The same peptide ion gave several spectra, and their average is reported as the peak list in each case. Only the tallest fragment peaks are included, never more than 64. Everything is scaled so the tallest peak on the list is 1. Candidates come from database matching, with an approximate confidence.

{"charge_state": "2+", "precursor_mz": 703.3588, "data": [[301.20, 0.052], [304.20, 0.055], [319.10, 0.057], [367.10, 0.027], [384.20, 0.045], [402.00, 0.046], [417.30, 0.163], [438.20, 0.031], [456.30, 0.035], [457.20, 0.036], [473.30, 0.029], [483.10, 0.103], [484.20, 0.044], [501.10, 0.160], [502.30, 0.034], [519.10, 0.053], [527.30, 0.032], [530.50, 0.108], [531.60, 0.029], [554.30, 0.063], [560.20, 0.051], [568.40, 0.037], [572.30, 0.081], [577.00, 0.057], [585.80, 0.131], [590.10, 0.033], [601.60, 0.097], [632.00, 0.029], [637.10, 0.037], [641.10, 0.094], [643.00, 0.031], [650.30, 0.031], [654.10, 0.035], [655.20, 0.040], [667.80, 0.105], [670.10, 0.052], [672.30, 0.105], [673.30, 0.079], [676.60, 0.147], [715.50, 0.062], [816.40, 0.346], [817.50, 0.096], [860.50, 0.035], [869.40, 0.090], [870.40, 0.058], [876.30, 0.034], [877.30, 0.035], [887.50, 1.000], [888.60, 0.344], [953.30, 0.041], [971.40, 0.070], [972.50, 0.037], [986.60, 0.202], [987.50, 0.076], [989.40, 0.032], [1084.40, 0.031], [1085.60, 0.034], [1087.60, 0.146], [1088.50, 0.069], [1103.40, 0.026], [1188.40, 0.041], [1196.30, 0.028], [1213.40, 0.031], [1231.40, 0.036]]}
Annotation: b3-H2O = 301.20, y2 = 304.20, b3 = 319.10, y3 = 417.30, b5-H2O = 501.10, b5-H2O isotope = 502.30, y4 = 530.50, y4 isotope = 531.60, b6-H2O = 572.30, y11-H2O^2+ = 585.80, y5 = 601.60, y6 = 715.50, y7 = 816.40, y7 isotope = 817.50, y8-H2O = 869.40, y8-H2O isotope = 870.40, b9 = 876.30, y8 = 887.50, y8 isotope = 888.60, b10-H2O = 971.40, y9 = 986.60, y9 isotope = 987.50, b10 = 989.40, b11-NH3 = 1085.60, y10 = 1087.60, y10 isotope = 1088.50
First choice: C(cam)GTTVATNALLER (0.99)
Molecular formula: C57H100N18O21S
Calculated mass: 1404.7031 Da
Explained intensity: 66%
Bonds covered: 9 of 12
Source protein: Uncharacterized protein C11D3.15 (SPAC11D3.15, Q10094)
Position in protein: 76-88

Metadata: organism=Schizosaccharomyces pombe. Frag. method: CID. Low-resolution MS/MS; allow 0.5 m/z on fragment masses.